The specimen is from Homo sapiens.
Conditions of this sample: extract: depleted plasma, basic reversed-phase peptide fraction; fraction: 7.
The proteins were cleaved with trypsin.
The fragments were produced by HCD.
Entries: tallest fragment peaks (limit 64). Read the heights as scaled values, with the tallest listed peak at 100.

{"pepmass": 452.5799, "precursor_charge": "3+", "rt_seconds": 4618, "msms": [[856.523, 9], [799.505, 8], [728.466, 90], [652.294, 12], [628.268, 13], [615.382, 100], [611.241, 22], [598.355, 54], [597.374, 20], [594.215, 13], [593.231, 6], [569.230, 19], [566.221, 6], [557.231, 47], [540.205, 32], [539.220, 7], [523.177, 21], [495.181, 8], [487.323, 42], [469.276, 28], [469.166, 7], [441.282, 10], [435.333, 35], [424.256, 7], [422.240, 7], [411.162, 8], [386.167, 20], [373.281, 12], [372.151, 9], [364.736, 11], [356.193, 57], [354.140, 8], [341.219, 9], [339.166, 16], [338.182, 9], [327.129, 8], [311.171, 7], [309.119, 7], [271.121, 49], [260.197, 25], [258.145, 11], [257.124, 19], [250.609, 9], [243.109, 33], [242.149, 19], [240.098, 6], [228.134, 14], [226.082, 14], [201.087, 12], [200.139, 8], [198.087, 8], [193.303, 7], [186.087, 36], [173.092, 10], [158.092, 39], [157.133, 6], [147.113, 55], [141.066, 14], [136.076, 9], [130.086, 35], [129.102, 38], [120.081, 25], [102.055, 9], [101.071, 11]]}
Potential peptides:
- NAAENGAIQNLIK, 99%
Mods: none; Share of listed intensity explained: 71%; Bonds covered: 11 of 12; From protein: Mannose-binding protein C (MBL2, P11226); Location: 167-179; Neutral mass: 1354.718 Da; Residues whose order the peaks leave open: N1-A2
Annotation: 101.071 = immonium Q; 102.055 = immonium E; 129.102 = y1-H2O; 130.086 = y1-NH3; 147.113 = y1; 158.092 = a2; 173.092 = int. AE-CO; 186.087 = b2; 200.139 = int. NL-CO; 201.087 = int. AE; 228.134 = int. NL; 240.098 = b3-NH3; 242.149 = int. IQ; 243.109 = int. QN; 257.124 = b3; 260.197 = y2; 341.219 = int. NLI; 356.193 = int. IQN; 364.736 = y6++; 372.151 = int. AENG; 373.281 = y3; 386.167 = b4; 469.276 = int. IQNL; 487.323 = y4; 539.220 = b6-H2O; 540.205 = b6-NH3; 557.231 = b6; 598.355 = y5-NH3; 611.241 = b7-NH3; 615.382 = y5; 628.268 = b7; 728.466 = y6; 799.505 = y7; 856.523 = y8